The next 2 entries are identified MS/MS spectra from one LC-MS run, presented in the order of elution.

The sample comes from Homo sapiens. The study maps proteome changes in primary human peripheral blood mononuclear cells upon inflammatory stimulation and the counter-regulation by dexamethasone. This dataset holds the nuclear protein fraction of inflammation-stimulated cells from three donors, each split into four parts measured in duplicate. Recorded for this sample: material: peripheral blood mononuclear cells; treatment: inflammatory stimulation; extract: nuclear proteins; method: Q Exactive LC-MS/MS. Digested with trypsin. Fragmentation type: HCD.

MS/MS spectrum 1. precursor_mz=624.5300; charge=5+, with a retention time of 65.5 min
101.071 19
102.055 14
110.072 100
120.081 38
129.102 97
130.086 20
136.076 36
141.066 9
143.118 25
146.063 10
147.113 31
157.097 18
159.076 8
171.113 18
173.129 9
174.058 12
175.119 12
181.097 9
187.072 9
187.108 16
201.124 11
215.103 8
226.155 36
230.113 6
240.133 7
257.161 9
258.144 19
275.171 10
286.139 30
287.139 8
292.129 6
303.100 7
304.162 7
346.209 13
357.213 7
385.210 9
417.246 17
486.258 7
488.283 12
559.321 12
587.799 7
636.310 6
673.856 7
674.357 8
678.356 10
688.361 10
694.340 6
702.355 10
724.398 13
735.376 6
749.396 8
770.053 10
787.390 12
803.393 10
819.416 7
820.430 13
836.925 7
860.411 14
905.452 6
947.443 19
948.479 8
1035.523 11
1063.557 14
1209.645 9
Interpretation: VGLDVTPKPTSNVHVSVAGSHSQAANFAAQK via the M+1 peak (90%)
Explained intensity: 67%
Organism: Homo sapiens
Observed mass: 3117.614 Da (M+1 peak)
Assigned peaks:
mz,ion
110.072,imm. H
129.102,a2
120.081,imm. F
226.155,internal PK
147.113,y1
286.139,internal GLD
143.118,internal GL-CO
130.086,y1-NH3
258.144,y2-NH3
101.071,imm. Q
157.097,b2
171.113,internal GL
417.246,y4
187.108,internal VS
820.430,y8
346.209,y3
787.390,y16++
1035.523,y10
201.124,internal VT
678.356,y6
275.171,y2
770.053,y23+++
385.210,b4
257.161,y2-H2O
1209.645,b12
173.129,internal VT-CO
749.396,y7
215.103,internal DV
836.925,y17++
357.213,a4
905.452,y18++
694.340,y14++
636.310,internal PTSNVH

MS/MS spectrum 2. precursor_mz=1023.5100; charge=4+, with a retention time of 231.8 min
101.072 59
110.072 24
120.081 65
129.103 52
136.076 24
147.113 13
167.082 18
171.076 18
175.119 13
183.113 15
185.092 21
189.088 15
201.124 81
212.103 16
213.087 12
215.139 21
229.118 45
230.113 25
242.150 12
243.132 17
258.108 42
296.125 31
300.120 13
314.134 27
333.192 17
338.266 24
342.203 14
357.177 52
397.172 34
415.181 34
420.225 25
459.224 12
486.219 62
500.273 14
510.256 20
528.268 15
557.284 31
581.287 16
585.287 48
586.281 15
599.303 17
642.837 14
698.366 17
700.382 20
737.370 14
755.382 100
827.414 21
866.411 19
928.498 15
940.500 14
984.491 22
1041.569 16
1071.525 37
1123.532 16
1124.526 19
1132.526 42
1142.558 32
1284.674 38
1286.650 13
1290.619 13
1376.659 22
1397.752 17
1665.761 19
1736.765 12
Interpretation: DLQEVIELTKDLLSTQPSETLASSDSFASTQPTHSWK via the M+1 peak (90%)
Explained intensity: 81%
Organism: Homo sapiens
Observed mass: 4090.011 Da (M+1 peak)
Assigned peaks:
mz,ion
755.382,y6
201.124,a2
120.081,imm. F
486.219,b4
101.072,imm. Q
129.103,y1-H2O
357.177,b3
585.287,b5
229.118,b2
258.108,internal QE
1132.526,y21++
1284.674,b11
1071.525,y9
415.181,internal PSET
1142.558,y10
296.125,internal PSE-H2O
557.284,y4
314.134,internal PSE
420.225,y3
230.113,internal TQ
110.072,imm. H
984.491,y8
1376.659,y12
185.092,internal PS
827.414,b7
215.139,internal LT
866.411,y7-NH3
1665.761,y15
171.076,internal ST-H2O
167.082,internal PS-H2O
1397.752,b12
333.192,y2
698.366,b6
243.132,internal IE
599.303,internal PSETLA
1123.532,y21-H2O++
212.103,internal TQ-H2O
528.268,internal PSETL
189.088,internal ST
737.370,y6-H2O
940.500,b8
642.837,b11++
342.203,internal EVI
147.113,y1
242.150,internal LQ